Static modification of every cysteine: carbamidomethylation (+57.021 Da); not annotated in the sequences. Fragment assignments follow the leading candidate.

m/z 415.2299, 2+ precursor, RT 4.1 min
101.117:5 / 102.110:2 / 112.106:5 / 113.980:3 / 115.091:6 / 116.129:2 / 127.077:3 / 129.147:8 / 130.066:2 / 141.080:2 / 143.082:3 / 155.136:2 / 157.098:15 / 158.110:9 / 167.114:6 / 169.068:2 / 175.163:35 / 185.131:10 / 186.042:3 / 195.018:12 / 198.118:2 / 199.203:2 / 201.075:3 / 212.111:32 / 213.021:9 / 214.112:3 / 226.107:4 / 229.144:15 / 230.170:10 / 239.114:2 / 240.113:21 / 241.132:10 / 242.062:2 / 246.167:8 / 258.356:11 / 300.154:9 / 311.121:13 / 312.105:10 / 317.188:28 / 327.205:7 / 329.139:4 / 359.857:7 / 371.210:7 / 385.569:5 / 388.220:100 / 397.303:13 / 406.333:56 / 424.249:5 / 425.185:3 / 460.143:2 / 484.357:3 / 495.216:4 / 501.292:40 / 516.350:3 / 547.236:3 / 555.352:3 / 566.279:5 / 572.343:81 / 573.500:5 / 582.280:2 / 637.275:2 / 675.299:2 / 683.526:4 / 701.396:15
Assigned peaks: 214.112 is int AAA, 300.154 is y3-NH3+, 317.188 is y3+, 329.139 is b3+, 388.220 is y4+, 566.279 is b6-H2O+, 572.343 is y6+, 701.396 is y7+
Hits:
1. QEALAAAR | 0.99
Modifications: none | Calculated mass: 828.4454 Da | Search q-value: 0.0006 | Measured neutral mass: 828.445 Da | Stretches of unproven order: A6-R8

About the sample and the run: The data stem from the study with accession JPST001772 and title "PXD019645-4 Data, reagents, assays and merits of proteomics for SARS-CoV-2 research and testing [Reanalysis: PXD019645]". Proteins were subjected to digestion with trypsin. The mass spectrometer used for acquisition was Orbitrap Fusion Lumos.